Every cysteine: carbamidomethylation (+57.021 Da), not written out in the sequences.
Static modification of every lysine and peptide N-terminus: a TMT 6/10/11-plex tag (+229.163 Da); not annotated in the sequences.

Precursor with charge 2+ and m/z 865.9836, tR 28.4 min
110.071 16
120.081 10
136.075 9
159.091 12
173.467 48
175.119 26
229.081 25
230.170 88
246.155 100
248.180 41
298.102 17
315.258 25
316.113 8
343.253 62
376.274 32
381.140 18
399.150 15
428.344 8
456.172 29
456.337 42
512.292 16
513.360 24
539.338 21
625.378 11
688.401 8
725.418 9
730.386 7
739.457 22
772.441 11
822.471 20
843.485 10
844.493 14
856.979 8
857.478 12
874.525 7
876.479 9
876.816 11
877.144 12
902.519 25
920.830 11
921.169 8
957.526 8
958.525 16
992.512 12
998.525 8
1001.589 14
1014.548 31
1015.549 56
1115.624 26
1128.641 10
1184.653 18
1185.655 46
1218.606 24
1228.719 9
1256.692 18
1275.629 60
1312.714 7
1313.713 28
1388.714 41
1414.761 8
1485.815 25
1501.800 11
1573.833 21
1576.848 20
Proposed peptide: LLGPEYVNLAADAR
Confidence: near certain
Monoisotopic mass: 1729.9566 Da
Intensity explained: 47%
Cleavages seen: 10 of 13
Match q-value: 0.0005
From protein: phosphoserine transaminase (CTHT_0028130, G0S7H2)
Organism: Chaetomium thermophilum
Precursor neutral mass: 1729.953 Da
Stretches of unproven order: P4-E5, A10-D12
Peak labels: 136.075 is immonium Y, 175.119 is y1, 230.170 is cleaved tag, 246.155 is y2, 315.258 is a1, 343.253 is b1, 428.344 is a2, 456.337 is b2, 513.360 is b3, 730.386 is y7, 739.457 is b5, 856.979 is precursor-H2O++, 857.478 is precursor-NH3++, 874.525 is a6, 902.519 is b6, 992.512 is y9, 1001.589 is b7, 1115.624 is b8, 1218.606 is y11, 1228.719 is b9, 1275.629 is y12, 1388.714 is y13, 1485.815 is b12

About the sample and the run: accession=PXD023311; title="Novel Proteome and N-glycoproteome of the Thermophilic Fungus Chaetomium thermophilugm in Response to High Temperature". This one is from Thermochaetoides thermophila. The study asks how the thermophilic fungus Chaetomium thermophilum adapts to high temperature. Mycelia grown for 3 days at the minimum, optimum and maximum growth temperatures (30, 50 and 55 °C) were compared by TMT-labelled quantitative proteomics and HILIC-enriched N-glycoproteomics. The sample: strain: CGMCC 3.17990; material: mycelium; medium: CCM medium; time: 3 days growth; temperature: 30, 50 and 55 °C mixed in one TMT set; fraction: 5. Peptides were generated by digestion with trypsin. Acquired on Q Exactive Plus with HCD.